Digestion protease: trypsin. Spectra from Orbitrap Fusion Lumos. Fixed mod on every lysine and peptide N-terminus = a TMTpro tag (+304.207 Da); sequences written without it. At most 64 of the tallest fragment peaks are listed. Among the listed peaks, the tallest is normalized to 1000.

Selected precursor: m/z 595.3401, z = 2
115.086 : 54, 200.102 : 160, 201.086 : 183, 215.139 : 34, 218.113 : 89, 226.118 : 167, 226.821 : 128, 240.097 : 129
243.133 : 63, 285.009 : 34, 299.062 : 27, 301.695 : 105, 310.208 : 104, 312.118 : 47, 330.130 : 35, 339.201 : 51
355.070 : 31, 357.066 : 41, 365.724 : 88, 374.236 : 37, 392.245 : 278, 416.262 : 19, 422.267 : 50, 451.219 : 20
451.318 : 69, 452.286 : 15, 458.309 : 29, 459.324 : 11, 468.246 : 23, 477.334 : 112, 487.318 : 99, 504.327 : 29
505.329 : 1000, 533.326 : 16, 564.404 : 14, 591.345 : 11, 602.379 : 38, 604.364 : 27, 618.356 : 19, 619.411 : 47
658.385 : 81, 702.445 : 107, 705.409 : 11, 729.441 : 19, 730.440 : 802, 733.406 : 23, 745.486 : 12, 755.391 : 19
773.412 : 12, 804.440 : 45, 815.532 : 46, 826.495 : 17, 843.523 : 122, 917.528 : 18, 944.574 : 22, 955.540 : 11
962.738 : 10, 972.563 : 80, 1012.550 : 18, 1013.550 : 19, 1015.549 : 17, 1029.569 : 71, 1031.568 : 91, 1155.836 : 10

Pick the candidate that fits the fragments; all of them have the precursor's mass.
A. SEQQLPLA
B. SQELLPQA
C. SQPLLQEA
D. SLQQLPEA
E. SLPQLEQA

Answer: E
Per candidate, the matched b and y ions number 1 for A, 3 for B, 3 for C, 2 for D and 7 for E.

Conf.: very high
Peak assignments:
* 200.102 = y2-H2O
* 201.086 = y2-NH3
* 215.139 = internal LE-CO
* 218.113 = y2
* 226.118 = internal PQ
* 243.133 = internal LE
* 330.130 = y3-NH3
* 339.201 = internal LPQ
* 392.245 = b1
* 452.286 = internal LPQL
* 468.246 = internal PQLE
* 477.334 = a2
* 487.318 = b2-H2O
* 505.329 = b2
* 602.379 = b3
* 702.445 = a4
* 730.440 = b4
* 815.532 = a5
* 826.495 = b5-NH3
* 843.523 = b5
* 944.574 = a6
* 955.540 = b6-NH3
* 972.563 = b6